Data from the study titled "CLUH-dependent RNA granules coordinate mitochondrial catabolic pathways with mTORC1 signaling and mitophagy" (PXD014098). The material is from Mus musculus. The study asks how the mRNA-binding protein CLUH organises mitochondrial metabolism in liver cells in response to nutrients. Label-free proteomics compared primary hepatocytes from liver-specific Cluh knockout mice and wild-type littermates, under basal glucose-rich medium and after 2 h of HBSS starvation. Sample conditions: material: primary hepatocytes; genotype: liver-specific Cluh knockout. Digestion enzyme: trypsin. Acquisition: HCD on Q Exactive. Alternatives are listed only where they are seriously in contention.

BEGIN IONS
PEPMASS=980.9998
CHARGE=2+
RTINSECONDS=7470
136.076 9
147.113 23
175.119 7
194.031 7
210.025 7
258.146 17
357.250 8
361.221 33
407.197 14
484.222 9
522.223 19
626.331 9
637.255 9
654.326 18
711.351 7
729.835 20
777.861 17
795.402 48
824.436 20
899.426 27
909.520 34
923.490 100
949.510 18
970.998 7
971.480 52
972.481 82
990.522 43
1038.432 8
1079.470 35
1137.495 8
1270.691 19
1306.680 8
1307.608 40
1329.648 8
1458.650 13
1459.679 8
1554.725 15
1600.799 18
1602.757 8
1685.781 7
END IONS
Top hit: DRLALSEADSLVQSDVSR, probability 0.60 / another sequence or form, probability 0.40
Neutral mass: 1959.985 Da
Fragment assignments: 175.119 is y1 | 361.221 is y3 | 923.490 is y17^2+ | 971.480 is b9 | 972.481 is precursor-NH3^2+ | 990.522 is y9 | 1600.799 is b15
Another precursor seems to contribute: YPIEHGIITNWDDMEK/2 at m/z 980.96, with 147.113 is y1 | 407.197 is y3 | 522.223 is y4 | 637.255 is y5 | 1554.725 is b13